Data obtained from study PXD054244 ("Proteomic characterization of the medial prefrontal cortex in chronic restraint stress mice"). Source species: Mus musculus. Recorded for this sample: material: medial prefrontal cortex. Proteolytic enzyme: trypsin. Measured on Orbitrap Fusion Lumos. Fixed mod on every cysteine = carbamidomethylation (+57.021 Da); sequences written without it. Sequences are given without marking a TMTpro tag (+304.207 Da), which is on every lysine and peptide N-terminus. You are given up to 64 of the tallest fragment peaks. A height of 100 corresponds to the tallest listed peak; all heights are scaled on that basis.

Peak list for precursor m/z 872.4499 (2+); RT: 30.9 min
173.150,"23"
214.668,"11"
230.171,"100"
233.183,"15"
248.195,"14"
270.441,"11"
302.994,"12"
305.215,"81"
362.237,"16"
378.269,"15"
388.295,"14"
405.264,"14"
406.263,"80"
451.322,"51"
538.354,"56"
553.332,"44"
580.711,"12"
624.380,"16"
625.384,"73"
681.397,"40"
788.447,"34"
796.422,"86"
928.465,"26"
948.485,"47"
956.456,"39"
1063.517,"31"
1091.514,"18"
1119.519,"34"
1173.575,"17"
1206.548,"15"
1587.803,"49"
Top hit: TFQDCYSSK
Confidence: 0.99
Other contenders: -
Elemental formula: C64[13C]14H120N14[15N]4O24S; Calculated mass: 1742.8795 Da; Mass error: +3.3 ppm; Measured neutral mass: 1742.885 Da; Order not fixed by the main ion series: none
Fragment assignments: 451.322 y1 | 538.354 y2 | 625.384 y3 | 788.447 y4 | 948.485 y5 | 1063.517 y6 | 406.263 b1 | 553.332 b2 | 681.397 b3 | 796.422 b4 | 956.456 b5 | 1119.519 b6 | 1206.548 b7 | 1173.575 y7-H2O | 378.269 a1 | 1091.514 a6 | 305.215 intact tag